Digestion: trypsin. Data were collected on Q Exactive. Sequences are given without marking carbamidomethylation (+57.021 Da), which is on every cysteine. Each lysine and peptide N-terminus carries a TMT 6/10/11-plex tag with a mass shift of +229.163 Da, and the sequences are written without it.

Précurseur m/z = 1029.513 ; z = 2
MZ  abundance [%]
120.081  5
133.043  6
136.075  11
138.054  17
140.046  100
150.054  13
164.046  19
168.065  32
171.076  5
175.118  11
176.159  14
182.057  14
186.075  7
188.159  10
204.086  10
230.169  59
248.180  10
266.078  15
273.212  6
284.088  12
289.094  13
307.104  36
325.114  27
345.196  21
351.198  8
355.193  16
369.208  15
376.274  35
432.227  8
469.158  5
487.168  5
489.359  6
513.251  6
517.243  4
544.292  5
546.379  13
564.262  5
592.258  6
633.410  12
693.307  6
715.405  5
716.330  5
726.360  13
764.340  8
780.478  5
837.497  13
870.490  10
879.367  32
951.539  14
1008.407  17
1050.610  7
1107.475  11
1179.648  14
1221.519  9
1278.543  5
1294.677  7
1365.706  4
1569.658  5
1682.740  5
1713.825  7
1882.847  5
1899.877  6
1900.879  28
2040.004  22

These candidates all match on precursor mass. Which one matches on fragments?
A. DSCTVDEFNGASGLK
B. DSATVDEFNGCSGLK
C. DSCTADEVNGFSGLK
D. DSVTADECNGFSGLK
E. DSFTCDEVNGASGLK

DSCTADEVNGFSGLK, option C.

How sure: secure
Peak identities:
m/z 230.169: intact tag
m/z 376.274: y(1)
m/z 879.367: b(6)
m/z 345.196: b(1)
m/z 1008.407: b(7)
m/z 951.539: y(7)
m/z 1179.648: y(9)
m/z 546.379: y(3)
m/z 837.497: y(6)
m/z 633.410: y(4)
m/z 1107.475: b(8)
m/z 1221.519: b(9)
m/z 432.227: b(2)
m/z 764.340: b(5)
m/z 1713.825: y(14)
m/z 1294.677: y(10)
m/z 1050.610: y(8)
m/z 693.307: b(4)
m/z 592.258: b(3)
m/z 489.359: y(2)
m/z 133.043: imm. C(cam)
m/z 564.262: a(3)
m/z 780.478: y(5)
m/z 1682.740: b(14)
m/z 120.081: imm. F
m/z 1569.658: b(13)
m/z 1278.543: b(10)
m/z 1365.706: y(11)